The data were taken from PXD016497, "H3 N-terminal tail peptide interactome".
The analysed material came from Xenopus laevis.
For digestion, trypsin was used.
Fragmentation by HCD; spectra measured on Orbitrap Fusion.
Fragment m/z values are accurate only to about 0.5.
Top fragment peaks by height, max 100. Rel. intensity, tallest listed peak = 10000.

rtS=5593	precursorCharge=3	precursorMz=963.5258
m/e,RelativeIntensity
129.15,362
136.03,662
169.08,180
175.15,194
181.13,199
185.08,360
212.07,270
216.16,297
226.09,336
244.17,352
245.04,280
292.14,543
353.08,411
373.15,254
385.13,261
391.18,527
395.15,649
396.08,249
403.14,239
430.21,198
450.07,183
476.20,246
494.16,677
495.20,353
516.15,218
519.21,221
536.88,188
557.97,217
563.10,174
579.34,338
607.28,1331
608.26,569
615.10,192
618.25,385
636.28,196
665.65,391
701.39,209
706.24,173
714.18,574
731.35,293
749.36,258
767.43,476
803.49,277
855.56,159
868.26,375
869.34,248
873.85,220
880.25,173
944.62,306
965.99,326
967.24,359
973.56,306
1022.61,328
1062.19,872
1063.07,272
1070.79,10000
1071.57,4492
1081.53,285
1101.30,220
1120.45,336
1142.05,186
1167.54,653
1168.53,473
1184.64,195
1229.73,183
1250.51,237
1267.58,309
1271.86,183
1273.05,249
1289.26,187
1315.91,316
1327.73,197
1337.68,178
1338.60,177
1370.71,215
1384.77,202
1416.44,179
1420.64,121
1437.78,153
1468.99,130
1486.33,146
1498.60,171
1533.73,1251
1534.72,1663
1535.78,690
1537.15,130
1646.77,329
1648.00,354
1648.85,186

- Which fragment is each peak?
  - y8, 868.26
- y11, 1167.54
- y15, 1533.73
- y16, 1646.77
- y19++, 973.56
- y21++, 1070.79
- b2, 185.08
- b4, 476.20
- b7-H2O, 731.35
- b15-NH3, 1534.72
- Imm-Y, 136.03
- y8 isotope, 869.34
- y11 isotope, 1168.53
- b15-NH3 isotope, 1535.78

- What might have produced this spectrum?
  IAYQSSVPPAEVLPVAVSLVTNGHNGIR (0.99)

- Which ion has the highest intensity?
  Identity of m/z 1070.79: y21++ - the last 21 residues (PPAEVLPVAVSLVTNGHNGIR), charge 2+.